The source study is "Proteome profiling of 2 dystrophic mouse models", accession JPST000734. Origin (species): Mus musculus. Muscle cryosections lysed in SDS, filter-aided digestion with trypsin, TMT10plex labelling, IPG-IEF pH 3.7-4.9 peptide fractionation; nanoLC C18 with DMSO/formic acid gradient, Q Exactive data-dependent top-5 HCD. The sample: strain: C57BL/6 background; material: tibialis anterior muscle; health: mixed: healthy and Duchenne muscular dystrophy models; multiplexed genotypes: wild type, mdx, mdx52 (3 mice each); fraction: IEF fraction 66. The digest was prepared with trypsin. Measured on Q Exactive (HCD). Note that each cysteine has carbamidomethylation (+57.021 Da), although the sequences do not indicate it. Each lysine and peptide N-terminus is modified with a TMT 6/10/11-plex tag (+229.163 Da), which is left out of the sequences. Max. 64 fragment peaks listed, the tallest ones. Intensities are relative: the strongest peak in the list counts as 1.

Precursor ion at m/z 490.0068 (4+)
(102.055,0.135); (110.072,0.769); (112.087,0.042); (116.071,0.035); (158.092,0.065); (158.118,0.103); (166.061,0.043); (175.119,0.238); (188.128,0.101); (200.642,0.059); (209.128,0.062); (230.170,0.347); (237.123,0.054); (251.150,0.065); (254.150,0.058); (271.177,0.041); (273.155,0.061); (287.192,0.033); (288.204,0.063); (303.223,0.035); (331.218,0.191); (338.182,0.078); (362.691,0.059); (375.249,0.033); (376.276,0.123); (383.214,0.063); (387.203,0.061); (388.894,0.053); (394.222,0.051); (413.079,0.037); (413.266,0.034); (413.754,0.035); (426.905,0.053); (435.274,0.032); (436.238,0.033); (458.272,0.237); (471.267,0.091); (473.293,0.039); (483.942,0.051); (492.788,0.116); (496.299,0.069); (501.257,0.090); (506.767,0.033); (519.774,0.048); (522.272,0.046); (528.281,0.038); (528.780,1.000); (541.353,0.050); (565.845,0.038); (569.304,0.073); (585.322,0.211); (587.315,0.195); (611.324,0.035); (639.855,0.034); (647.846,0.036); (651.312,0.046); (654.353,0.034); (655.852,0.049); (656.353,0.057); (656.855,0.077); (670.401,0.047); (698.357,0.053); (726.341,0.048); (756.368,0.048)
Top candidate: TPLERDDLHESM(ox)LR (confidence 99%)
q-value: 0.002; Observed mass: 1955.998 Da; Order not shown by the fragments: P2-L3, S11-M12
What each peak is: 102.055 is immonium E, 110.072 is immonium H, 112.087 is immonium R-NH3, 158.092 is y1-NH3, 175.119 is y1, 230.170 is intact tag, 251.150 is int(LH), 271.177 is y2-NH3, 288.204 is y2, 303.223 is a1, 331.218 is b1, 413.754 is b5++, 436.238 is b9+++, 458.272 is y4-CH4SO, 471.267 is b6++, 519.774 is b7-H2O++, 522.272 is y4, 528.780 is b7++, 541.353 is b3, 585.322 is b8++, 587.315 is y5-CH4SO, 651.312 is y5, 670.401 is b4, 726.341 is int(PLERDD), 756.368 is y12-H2O++